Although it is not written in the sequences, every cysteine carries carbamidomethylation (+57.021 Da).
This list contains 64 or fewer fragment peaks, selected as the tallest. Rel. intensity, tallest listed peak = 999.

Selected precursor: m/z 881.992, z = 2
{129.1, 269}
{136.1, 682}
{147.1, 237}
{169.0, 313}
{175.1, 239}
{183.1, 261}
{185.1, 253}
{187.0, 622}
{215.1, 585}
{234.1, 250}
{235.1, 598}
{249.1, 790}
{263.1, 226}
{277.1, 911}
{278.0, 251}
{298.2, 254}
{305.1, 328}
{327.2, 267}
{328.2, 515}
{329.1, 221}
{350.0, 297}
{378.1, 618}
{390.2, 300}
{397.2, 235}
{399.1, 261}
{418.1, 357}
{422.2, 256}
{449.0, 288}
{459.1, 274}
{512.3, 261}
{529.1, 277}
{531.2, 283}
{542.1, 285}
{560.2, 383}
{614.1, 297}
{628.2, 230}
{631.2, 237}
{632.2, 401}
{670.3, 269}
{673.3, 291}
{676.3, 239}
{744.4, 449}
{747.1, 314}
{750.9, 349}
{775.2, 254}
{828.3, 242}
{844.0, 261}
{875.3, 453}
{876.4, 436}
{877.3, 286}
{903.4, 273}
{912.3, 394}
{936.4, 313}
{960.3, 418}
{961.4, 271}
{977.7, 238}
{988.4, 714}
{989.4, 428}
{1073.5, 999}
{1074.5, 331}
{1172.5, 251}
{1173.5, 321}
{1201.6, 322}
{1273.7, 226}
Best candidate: VYDALNVLMAINVISK 99%
Calculated monoisotopic mass: 1761.9699 Da; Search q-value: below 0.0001; Protein's organism: Drosophila melanogaster; Residues whose order the peaks leave open: V1-Y2, N12-I14
Identified fragments:
* 147.1 = y1+ +K
* 234.1 = y2+ +S
* 560.2 = y5+ +NVI
* 673.3 = y6+ +I
* 744.4 = y7+ +A
* 875.3 = y8+ +M
* 988.4 = y9+ +L
* 1201.6 = y11+ +NV
* 750.9 = y14++ +DAL
* 263.1 = b2+ +VY
* 378.1 = b3+ +D
* 449.0 = b4+ +A
* 676.3 = b6+ +LN
* 775.2 = b7+ +V
* 129.1 = y1-H2O+
* 542.1 = y5-H2O+
* 1073.5 = b10-NH3+
* 235.1 = a2+
* 350.0 = a3+
* 136.1 = Y immonium
* 989.4 = y9+ M+1
* 1074.5 = b10-NH3+ M+1

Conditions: The study covers Drosophila melanogaster and Homo sapiens. Sample details: strain: S2. Enzymatic digestion was performed using trypsin. Instrument for these spectra: Orbitrap Fusion. Expect fragment mass errors of up to 0.5 m/z.